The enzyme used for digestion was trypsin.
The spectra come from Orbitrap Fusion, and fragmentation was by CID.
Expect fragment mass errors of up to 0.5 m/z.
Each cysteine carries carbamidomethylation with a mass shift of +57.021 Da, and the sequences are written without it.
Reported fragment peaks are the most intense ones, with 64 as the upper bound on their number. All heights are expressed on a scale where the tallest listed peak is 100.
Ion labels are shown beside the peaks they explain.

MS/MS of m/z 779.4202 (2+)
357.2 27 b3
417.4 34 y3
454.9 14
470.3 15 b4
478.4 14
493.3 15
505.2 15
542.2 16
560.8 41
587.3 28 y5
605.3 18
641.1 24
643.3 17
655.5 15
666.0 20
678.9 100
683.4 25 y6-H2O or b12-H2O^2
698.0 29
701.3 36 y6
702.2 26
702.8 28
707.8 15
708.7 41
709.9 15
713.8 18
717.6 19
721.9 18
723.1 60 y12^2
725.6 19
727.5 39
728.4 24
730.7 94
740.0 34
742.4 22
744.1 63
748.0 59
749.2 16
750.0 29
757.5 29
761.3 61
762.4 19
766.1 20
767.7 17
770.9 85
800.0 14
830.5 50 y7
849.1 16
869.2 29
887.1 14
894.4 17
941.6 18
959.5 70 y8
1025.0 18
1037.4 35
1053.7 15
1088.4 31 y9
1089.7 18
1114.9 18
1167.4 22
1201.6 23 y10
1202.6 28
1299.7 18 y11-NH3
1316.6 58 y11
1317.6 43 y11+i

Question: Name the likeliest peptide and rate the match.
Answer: LKDIEEENGIEIR
Match probability: 0.99
Lower-ranked matches: -